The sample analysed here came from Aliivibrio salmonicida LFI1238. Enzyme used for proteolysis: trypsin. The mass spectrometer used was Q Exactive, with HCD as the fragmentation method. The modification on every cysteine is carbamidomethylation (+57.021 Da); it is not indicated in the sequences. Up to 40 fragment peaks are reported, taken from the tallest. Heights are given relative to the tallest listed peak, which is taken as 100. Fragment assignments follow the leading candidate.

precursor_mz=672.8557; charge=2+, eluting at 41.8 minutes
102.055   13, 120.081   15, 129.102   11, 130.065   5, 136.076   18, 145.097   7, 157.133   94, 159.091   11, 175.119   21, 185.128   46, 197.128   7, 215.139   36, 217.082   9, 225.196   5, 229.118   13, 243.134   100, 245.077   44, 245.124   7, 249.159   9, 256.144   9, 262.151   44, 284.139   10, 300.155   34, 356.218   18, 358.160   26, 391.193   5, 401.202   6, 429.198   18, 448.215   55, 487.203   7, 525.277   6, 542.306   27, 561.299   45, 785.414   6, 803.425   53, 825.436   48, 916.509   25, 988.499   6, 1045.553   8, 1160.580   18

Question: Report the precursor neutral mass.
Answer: In daltons, 1343.697, from (m/z − 1.00728) × 2.

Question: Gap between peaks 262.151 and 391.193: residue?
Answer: For a gap of 129.042, the match is glutamate (E), with residue mass 129.043.

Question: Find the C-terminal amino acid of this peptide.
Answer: Arginine (R).

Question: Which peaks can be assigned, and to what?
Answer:
mz,ion
175.119,y1
262.151,y2
391.193,y3
448.215,y4
561.299,y5
803.425,y7
916.509,y8
1045.553,y9
1160.580,y10
185.128,b2
300.155,b3
429.198,b4
245.124,y2-17
785.414,y7-18
157.133,a2
401.202,a4
215.139,internal EL-28
217.082,internal ES
229.118,internal LD
243.134,internal EL
245.077,internal DE
356.218,internal LEI
358.160,internal LDE
487.203,internal DELE
102.055,imm(E)

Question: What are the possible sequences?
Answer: ALDELEILGESR (99%)

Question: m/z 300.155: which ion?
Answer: Assignment for m/z 300.155: b3, i.e. the first 3 residues (ALD), charge 1+.